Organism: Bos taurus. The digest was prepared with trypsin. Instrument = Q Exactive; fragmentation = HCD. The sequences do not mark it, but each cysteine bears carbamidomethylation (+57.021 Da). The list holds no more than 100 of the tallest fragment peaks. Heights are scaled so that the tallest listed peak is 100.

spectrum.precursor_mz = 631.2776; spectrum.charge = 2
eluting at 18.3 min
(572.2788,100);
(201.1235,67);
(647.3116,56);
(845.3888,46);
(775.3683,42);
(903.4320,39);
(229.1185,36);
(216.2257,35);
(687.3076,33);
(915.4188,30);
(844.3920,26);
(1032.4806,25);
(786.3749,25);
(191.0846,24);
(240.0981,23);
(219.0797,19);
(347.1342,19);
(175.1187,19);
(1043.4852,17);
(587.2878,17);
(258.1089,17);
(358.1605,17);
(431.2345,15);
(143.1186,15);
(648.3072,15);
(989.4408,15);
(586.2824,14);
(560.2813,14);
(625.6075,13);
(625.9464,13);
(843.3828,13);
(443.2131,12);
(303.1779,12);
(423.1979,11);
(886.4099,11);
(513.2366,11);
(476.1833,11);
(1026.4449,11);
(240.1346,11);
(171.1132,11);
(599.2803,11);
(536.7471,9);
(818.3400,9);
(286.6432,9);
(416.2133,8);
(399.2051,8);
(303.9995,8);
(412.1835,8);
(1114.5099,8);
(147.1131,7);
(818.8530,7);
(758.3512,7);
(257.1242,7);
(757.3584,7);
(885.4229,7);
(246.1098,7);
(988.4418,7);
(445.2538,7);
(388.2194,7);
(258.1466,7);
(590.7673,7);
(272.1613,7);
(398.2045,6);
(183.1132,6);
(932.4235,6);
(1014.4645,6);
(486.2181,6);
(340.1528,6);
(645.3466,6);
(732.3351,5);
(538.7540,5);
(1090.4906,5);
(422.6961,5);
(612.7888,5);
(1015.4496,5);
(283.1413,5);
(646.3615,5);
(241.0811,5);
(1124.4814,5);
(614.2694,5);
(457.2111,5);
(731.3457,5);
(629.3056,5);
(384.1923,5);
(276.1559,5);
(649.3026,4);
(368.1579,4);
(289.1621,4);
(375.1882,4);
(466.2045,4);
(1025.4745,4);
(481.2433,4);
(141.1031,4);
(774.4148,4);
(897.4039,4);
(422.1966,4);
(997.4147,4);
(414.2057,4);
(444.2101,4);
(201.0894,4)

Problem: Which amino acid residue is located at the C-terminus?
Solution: Arginine, symbol R.

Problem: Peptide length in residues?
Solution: Peptide length = 11 residues.

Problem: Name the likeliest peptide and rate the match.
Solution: M[+15.9949]AQEVDPQGDR (confidence 99%)

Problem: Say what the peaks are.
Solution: 175.1187 y1, 572.2788 y5, 286.6432 y5++, 687.3076 y6, 786.3749 y7, 915.4188 y8, 1043.4852 y9, 1114.5099 y10, 219.0797 b2, 347.1342 b3, 476.1833 b4, 457.2111 y4-H2O, 897.4039 y8-H2O, 1025.4745 y9-H2O, 1026.4449 y9-NH3, 513.2366 y9-H2O++, 283.1413 b3-CH4SO, 412.1835 b4-CH4SO, 191.0846 a2, 599.2803 precursor-CH4SO++
Apparently also in the isolation window: DLEQQSEQQR, charge 2, m/z 630.79; its peaks: 229.1185 b2, 303.1779 y2, 358.1605 b3, 431.2345 y3, 486.2181 b4, 560.2813 y4, 647.3116 y5, 775.3683 y6, 903.4320 y7